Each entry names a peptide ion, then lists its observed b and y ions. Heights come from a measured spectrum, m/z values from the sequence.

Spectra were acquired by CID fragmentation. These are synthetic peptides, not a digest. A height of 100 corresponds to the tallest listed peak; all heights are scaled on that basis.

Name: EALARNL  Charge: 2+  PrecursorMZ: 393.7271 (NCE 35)
-----
132.102 (I=4) = y1
201.087 (I=2) = b2
246.145 (I=2) = y2
293.687 (I=7) = y5²⁺
314.171 (I=2) = b3
328.180 (I=11) = b6²⁺
329.206 (I=1) = y6²⁺
385.208 (I=100) = b4
402.246 (I=14) = y3
473.283 (I=11) = y4
586.367 (I=4) = y5
655.352 (I=4) = b6
-----

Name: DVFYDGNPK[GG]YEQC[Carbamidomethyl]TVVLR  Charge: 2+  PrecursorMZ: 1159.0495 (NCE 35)
-----
362.171 (I=2) = b3
387.271 (I=9) = y3
486.340 (I=4) = y4
525.234 (I=3) = b4
587.388 (I=6) = y5
640.261 (I=3) = b5
697.283 (I=2) = b6
705.364 (I=1) = y10²⁺
747.418 (I=16) = y6
753.890 (I=28) = y11²⁺
811.326 (I=13) = b7
839.422 (I=13) = y13²⁺
875.477 (I=25) = y7
896.936 (I=8) = y14²⁺
908.378 (I=1) = b8
978.468 (I=20) = y15²⁺
1004.519 (I=43) = y8
1052.002 (I=23) = y16²⁺
1101.536 (I=19) = y17²⁺
1150.516 (I=2) = b9
1167.583 (I=35) = y9
1313.580 (I=6) = b10
1409.721 (I=5) = y10
1442.622 (I=5) = b11
1506.773 (I=100) = y11
1570.681 (I=3) = b12
1620.816 (I=5) = y12
1677.838 (I=12) = y13
1730.712 (I=2) = b13
1792.865 (I=7) = y14
1831.759 (I=1) = b14
1930.828 (I=5) = b15
1955.928 (I=1) = y15
-----

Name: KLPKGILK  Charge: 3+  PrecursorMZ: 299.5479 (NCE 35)
-----
130.602 (I=8) = y2²⁺
147.113 (I=10) = y1
187.144 (I=2) = y3²⁺
215.655 (I=16) = y4²⁺
234.171 (I=7) = b4²⁺
242.186 (I=6) = b2
260.197 (I=22) = y2
279.702 (I=3) = y5²⁺
319.223 (I=5) = b6²⁺
328.229 (I=100) = y6²⁺
339.239 (I=3) = b3
373.281 (I=3) = y3
375.765 (I=5) = b7²⁺
384.771 (I=81) = y7²⁺
430.302 (I=27) = y4
467.334 (I=5) = b4
558.397 (I=1) = y5
-----

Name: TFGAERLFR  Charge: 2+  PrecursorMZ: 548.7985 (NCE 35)
-----
175.119 (I=52) = y1
249.123 (I=24) = b2
296.190 (I=58) = y4²⁺
306.145 (I=20) = b3
322.187 (I=90) = y2
331.666 (I=4) = b6²⁺
360.711 (I=8) = y5²⁺
377.182 (I=4) = b4
388.208 (I=6) = b7²⁺
396.230 (I=14) = y6²⁺
424.741 (I=40) = y7²⁺
435.271 (I=60) = y3
461.743 (I=14) = b8²⁺
498.275 (I=54) = y8²⁺
506.225 (I=64) = b5
591.373 (I=28) = y4
662.326 (I=28) = b6
720.415 (I=8) = y5
775.410 (I=28) = b7
791.452 (I=4) = y6
848.474 (I=22) = y7
922.478 (I=100) = b8
-----

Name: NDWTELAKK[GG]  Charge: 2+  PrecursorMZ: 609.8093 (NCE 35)
-----
230.077 (I=10) = b2
261.156 (I=47) = y1
351.711 (I=3) = y5²⁺
389.251 (I=50) = y2
402.235 (I=5) = y6²⁺
416.156 (I=56) = b3
460.288 (I=49) = y3
479.735 (I=8) = b8²⁺
495.274 (I=45) = y7²⁺
517.204 (I=38) = b4
552.788 (I=100) = y8²⁺
573.372 (I=84) = y4
646.247 (I=10) = b5
702.414 (I=65) = y5
759.331 (I=23) = b6
803.462 (I=99) = y6
830.368 (I=21) = b7
958.463 (I=11) = b8
989.541 (I=26) = y7
1104.568 (I=2) = y8
-----

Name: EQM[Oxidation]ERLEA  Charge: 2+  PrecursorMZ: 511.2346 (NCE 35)
-----
219.098 (I=21) = y2
258.108 (I=6) = b2
332.182 (I=15) = y3
382.684 (I=9) = y6²⁺
402.189 (I=6) = b6²⁺
405.144 (I=6) = b3
446.713 (I=18) = y7²⁺
466.711 (I=100) = b7²⁺
488.283 (I=44) = y4
617.325 (I=24) = y5
690.288 (I=9) = b5
764.361 (I=26) = y6
803.372 (I=18) = b6
-----

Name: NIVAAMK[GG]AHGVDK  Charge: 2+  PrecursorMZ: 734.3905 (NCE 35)
-----
228.134 (I=18) = b2
262.140 (I=11) = y2
327.203 (I=27) = b3
361.208 (I=10) = y3
398.240 (I=18) = b4
418.230 (I=46) = y4
457.250 (I=2) = b8²⁺
469.277 (I=37) = b5
500.256 (I=11) = y8²⁺
525.779 (I=8) = b9²⁺
535.774 (I=16) = y9²⁺
554.290 (I=1) = b10²⁺
555.289 (I=45) = y5
571.293 (I=54) = y10²⁺
600.317 (I=21) = b6
603.824 (I=25) = b11²⁺
620.827 (I=100) = y11²⁺
626.326 (I=46) = y6
661.338 (I=37) = b12²⁺
677.369 (I=49) = y12²⁺
842.455 (I=13) = b7
868.464 (I=38) = y7
913.492 (I=14) = b8
999.504 (I=54) = y8
1050.551 (I=34) = b9
1070.541 (I=64) = y9
1107.573 (I=13) = b10
1141.578 (I=57) = y10
1206.641 (I=27) = b11
1240.647 (I=24) = y11
1321.668 (I=16) = b12
-----

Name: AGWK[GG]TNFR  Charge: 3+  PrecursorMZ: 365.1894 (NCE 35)
-----
129.066 (I=19) = b2
175.119 (I=11) = y1
218.619 (I=7) = y3²⁺
269.143 (I=22) = y4²⁺
279.145 (I=37) = b4²⁺
315.145 (I=21) = b3
322.187 (I=93) = y2
329.669 (I=38) = b5²⁺
386.690 (I=17) = b6²⁺
390.212 (I=30) = y5²⁺
436.230 (I=100) = y3
460.225 (I=3) = b7²⁺
483.251 (I=87) = y6²⁺
511.762 (I=45) = y7²⁺
537.278 (I=47) = y4
557.283 (I=15) = b4
658.331 (I=6) = b5
-----

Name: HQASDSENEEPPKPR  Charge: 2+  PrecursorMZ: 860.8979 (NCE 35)
-----
266.125 (I=6) = b2
272.172 (I=4) = y2
337.162 (I=2) = b3
424.194 (I=2) = b4
497.319 (I=3) = y4
539.221 (I=13) = b5
591.791 (I=1) = y10²⁺
594.372 (I=100) = y5
626.253 (I=1) = b6
723.415 (I=12) = y6
728.339 (I=4) = y13²⁺
755.295 (I=5) = b7
773.842 (I=2) = b14²⁺
792.368 (I=24) = y14²⁺
852.457 (I=34) = y7
869.338 (I=2) = b8
966.500 (I=12) = y8
998.381 (I=14) = b9
1095.543 (I=3) = y9
1127.424 (I=81) = b10
1182.575 (I=31) = y10
1224.476 (I=2) = b11
1297.602 (I=7) = y11
1384.634 (I=14) = y12
1449.624 (I=6) = b13
1455.671 (I=41) = y13
1583.730 (I=2) = y14
-----

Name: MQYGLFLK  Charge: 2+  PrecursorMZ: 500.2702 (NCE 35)
-----
260.106 (I=32) = b2
260.678 (I=4) = y4²⁺
407.265 (I=4) = y3
423.170 (I=7) = b3
434.750 (I=5) = y7²⁺
577.371 (I=14) = y5
593.275 (I=2) = b5
740.344 (I=100) = b6
853.428 (I=3) = b7
868.493 (I=12) = y7
-----

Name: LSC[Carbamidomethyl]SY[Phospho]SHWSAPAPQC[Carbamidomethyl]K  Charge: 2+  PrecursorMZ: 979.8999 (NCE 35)
-----
307.143 (I=8) = y2
361.154 (I=1) = b3
435.202 (I=2) = y3
532.255 (I=83) = y4
603.292 (I=5) = y5
691.216 (I=3) = b5
700.345 (I=100) = y6
756.310 (I=3) = y12²⁺
771.382 (I=41) = y7
778.248 (I=2) = b6
799.827 (I=8) = y13²⁺
858.414 (I=59) = y8
879.842 (I=27) = y14²⁺
906.847 (I=4) = b15²⁺
915.307 (I=35) = b7
923.358 (I=10) = y15²⁺
1044.493 (I=46) = y9
1101.386 (I=45) = b8
1181.552 (I=23) = y10
1188.418 (I=21) = b9
1259.455 (I=60) = b10
1268.584 (I=23) = y11
1356.508 (I=4) = b11
1427.545 (I=79) = b12
1511.614 (I=3) = y12
1524.598 (I=1) = b13
1598.646 (I=6) = y13
1652.656 (I=9) = b14
1812.687 (I=2) = b15
-----

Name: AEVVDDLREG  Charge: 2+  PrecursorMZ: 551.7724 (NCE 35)
-----
201.087 (I=35) = b2
205.082 (I=6) = y2
295.151 (I=28) = y5²⁺
300.155 (I=44) = b3
361.183 (I=24) = y3
399.224 (I=29) = b4
402.198 (I=5) = y7²⁺
449.735 (I=12) = b8²⁺
451.733 (I=33) = y8²⁺
474.267 (I=17) = y4
514.251 (I=65) = b5
516.254 (I=7) = y9²⁺
589.294 (I=22) = y5
629.278 (I=9) = b6
704.321 (I=100) = y6
742.362 (I=20) = b7
803.389 (I=87) = y7
898.463 (I=41) = b8
902.458 (I=57) = y8
1027.505 (I=1) = b9
-----

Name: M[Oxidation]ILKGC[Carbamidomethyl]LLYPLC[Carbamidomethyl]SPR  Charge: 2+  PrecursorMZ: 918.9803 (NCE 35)
-----
359.204 (I=3) = y3
374.211 (I=12) = b3
502.306 (I=2) = b4
503.263 (I=1) = y8²⁺
519.234 (I=4) = y4
559.327 (I=3) = b5
632.318 (I=5) = y5
719.358 (I=3) = b6
729.371 (I=100) = y6
732.379 (I=24) = y12²⁺
783.398 (I=2) = b13²⁺
788.921 (I=14) = y13²⁺
832.442 (I=7) = b7
845.463 (I=2) = y14²⁺
892.435 (I=55) = y7
945.526 (I=10) = b8
1005.519 (I=22) = y8
1108.589 (I=26) = b9
1118.603 (I=13) = y9
1278.633 (I=11) = y10
1318.726 (I=3) = b11
1335.655 (I=61) = y11
1463.750 (I=14) = y12
1478.757 (I=3) = b12
1565.789 (I=2) = b13
1576.834 (I=4) = y13
-----

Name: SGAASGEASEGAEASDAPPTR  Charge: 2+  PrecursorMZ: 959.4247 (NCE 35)
-----
276.167 (I=2) = y2
287.135 (I=1) = b4
373.219 (I=7) = y3
374.167 (I=2) = b5
470.272 (I=100) = y4
507.746 (I=2) = y10²⁺
541.309 (I=29) = y5
560.231 (I=9) = b7
600.778 (I=4) = y12²⁺
631.268 (I=10) = b8
644.294 (I=3) = y13²⁺
656.336 (I=13) = y6
679.813 (I=4) = y14²⁺
718.300 (I=6) = b9
743.368 (I=37) = y7
744.334 (I=6) = y15²⁺
772.845 (I=8) = y16²⁺
814.405 (I=31) = y8
816.361 (I=5) = y17²⁺
847.343 (I=12) = b10
851.879 (I=19) = y18²⁺
904.364 (I=8) = b11
915.909 (I=20) = y20²⁺
943.448 (I=28) = y9
975.401 (I=5) = b12
1014.485 (I=9) = y10
1071.506 (I=49) = y11
1104.444 (I=14) = b13
1175.481 (I=18) = b14
1200.549 (I=11) = y12
1262.513 (I=9) = b15
1287.581 (I=38) = y13
1358.618 (I=27) = y14
1377.540 (I=19) = b16
1448.577 (I=92) = b17
1487.661 (I=6) = y15
1544.682 (I=6) = y16
1545.630 (I=6) = b18
1631.714 (I=5) = y17
1642.683 (I=1) = b19
1743.730 (I=7) = b20
-----